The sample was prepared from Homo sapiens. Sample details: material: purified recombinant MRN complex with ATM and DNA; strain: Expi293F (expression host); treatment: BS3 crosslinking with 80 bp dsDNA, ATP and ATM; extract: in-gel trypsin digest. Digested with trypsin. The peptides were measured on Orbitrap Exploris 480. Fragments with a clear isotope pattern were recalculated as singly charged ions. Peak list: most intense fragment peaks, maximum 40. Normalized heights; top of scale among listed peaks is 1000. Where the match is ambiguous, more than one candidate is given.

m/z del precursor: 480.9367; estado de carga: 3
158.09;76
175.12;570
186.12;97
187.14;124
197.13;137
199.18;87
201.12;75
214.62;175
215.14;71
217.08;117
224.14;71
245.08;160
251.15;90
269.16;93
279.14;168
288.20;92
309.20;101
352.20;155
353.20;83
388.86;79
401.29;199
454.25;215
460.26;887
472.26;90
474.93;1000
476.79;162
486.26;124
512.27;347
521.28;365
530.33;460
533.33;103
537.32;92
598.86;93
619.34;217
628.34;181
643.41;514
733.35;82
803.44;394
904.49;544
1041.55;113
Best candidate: K[+57.0215]TLHTC[+57.0215]LELLR
Estimated probability: 55%
Could also be: [+57.0215]-KTLHTC[+57.0215]LELLR, 35%
The doubt is over which residue is modified.
Taxon: Homo sapiens | Observed mass: 1439.788 Da
Annotation for the leading candidate:
158.09  y1-NH3
175.12  y1
187.14  internal TL-CO
197.13  internal TL-H2O
215.14  internal TL
251.15  internal LH
269.16  b4 2+
288.20  y2
352.20  internal TLH
401.29  y3
512.27  y8-H2O 2+
521.28  y8 2+
530.33  y4
537.32  b4
619.34  y10-H2O 2+
628.34  y10 2+
643.41  y5
803.44  y6
904.49  y7
1041.55  y8